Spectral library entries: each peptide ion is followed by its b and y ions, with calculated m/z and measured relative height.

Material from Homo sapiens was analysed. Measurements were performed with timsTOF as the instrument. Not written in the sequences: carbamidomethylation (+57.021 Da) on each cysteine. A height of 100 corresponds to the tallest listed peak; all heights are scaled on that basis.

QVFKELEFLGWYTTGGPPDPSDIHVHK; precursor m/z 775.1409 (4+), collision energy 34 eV
373.216 [100] [b6²⁺]
383.240 [51] [y3]
466.751 [68] [y8²⁺]
572.791 [73] [y10²⁺]
596.324 [96] [b10²⁺]
621.317 [86] [y11²⁺]
633.383 [12] [y5]
649.828 [58] [y12²⁺]
678.339 [11] [y13²⁺]
689.364 [38] [b11²⁺]
728.863 [37] [y14²⁺]
770.895 [51] [b12²⁺]
779.386 [47] [y15²⁺]
835.442 [39] [y7]
860.918 [13] [y16²⁺]
874.467 [23] [b7]
900.454 [35] [b15²⁺]
932.495 [22] [y8]
953.958 [29] [y17²⁺]
982.469 [60] [y18²⁺]
1021.535 [30] [b8]
1047.522 [31] [y9]
1144.575 [13] [y10]
1191.641 [29] [b10]
1377.720 [12] [b11]

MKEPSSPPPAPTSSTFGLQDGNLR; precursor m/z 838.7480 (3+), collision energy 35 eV
459.267 [83] [y4]
510.267 [60] [y9²⁺]
574.294 [50] [y5]
654.319 [88] [b13²⁺]
660.302 [86] [b6]
702.353 [100] [y6]
746.873 [79] [y14²⁺]
748.359 [62] [b15²⁺]
757.355 [61] [b7]
815.437 [28] [y7]
821.893 [62] [b16²⁺]
830.918 [21] [y16²⁺]
854.408 [34] [b8]
872.458 [18] [y8]
879.444 [7] [y17²⁺]
927.971 [47] [y18²⁺]
970.975 [55] [b19²⁺]
1015.003 [41] [y20²⁺]
1019.527 [69] [y9]
1022.498 [44] [b10]
1063.529 [44] [y21²⁺]
1120.575 [35] [y10]
1207.607 [21] [y11]

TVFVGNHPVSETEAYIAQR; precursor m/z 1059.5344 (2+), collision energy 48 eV
374.215 [78] [y3]
487.299 [100] [y4]
618.325 [61] [b6]
650.362 [45] [y5]
721.399 [41] [y6]
755.383 [43] [b7]
850.442 [48] [y7]
1167.579 [24] [b11]
1268.627 [67] [b12]

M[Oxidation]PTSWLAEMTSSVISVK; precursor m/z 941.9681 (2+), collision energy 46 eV
333.213 [64] [y3]
433.175 [87] [b4]
446.297 [72] [y4]
732.339 [100] [b6]
951.518 [91] [y9]
1080.561 [91] [y10]

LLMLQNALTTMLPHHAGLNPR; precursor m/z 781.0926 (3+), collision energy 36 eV
227.175 [100] [b2]
358.216 [53] [b3]
386.215 [41] [y3]
471.300 [63] [b4]
499.299 [35] [y4]
499.768 [64] [y9²⁺]
556.320 [97] [y5]
599.359 [32] [b5]
621.830 [67] [y11²⁺]
627.357 [42] [y6]
672.354 [52] [y12²⁺]
713.401 [24] [b6]
722.878 [14] [y13²⁺]
764.416 [62] [y7]
779.420 [89] [y14²⁺]
784.439 [52] [b7]
814.938 [39] [y15²⁺]
871.960 [51] [y16²⁺]
901.475 [48] [y8]
935.989 [47] [y17²⁺]
992.531 [53] [y18²⁺]
998.528 [23] [y9]
998.570 [37] [b9]
1058.051 [98] [y19²⁺]
1111.612 [45] [y10]
1114.593 [36] [y20²⁺]
1343.700 [36] [y12]

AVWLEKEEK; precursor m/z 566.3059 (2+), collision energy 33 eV
405.198 [68] [y3]
470.276 [47] [b4]
533.293 [24] [y4]
599.319 [69] [b5]
662.336 [84] [y5]
775.420 [100] [y6]
856.456 [48] [b7]
961.499 [55] [y7]
985.499 [26] [b8]
1060.567 [38] [y8]

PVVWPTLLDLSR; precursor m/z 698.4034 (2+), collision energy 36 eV
197.128 [47] [b2]
296.197 [36] [b3]
375.235 [24] [y3]
482.276 [32] [b4]
490.262 [19] [y4]
603.346 [28] [y5]
793.461 [5] [b7]
817.478 [41] [y7]
914.531 [100] [y8]
1100.610 [11] [y9]
1199.678 [39] [y10]
1298.747 [17] [y11]

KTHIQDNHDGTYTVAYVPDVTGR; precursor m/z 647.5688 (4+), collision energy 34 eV
322.672 [27] [y6²⁺]
333.188 [7] [y3]
372.206 [27] [y7²⁺]
432.257 [32] [y4]
480.293 [7] [b4]
547.283 [45] [y5]
608.352 [12] [b5]
624.292 [21] [b11²⁺]
644.336 [100] [y6]
705.823 [18] [b12²⁺]
723.378 [8] [b6]
743.405 [9] [y7]
756.347 [35] [b13²⁺]
805.882 [17] [b14²⁺]
807.394 [12] [y15²⁺]
841.400 [23] [b15²⁺]
906.468 [16] [y8]
922.932 [13] [b16²⁺]
977.505 [4] [y9]
1247.576 [6] [b11]

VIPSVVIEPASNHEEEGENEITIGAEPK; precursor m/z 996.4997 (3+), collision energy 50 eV
373.208 [12] [y3]
496.313 [6] [b5]
501.267 [35] [y5]
614.351 [36] [y6]
708.465 [25] [b7]
715.398 [17] [y7]
828.483 [34] [y8]
957.525 [11] [y9]
1075.995 [51] [y20²⁺]
1092.630 [41] [b11]
1140.517 [100] [y21²⁺]
1197.059 [38] [y22²⁺]
1296.127 [44] [y24²⁺]
1388.170 [26] [y26²⁺]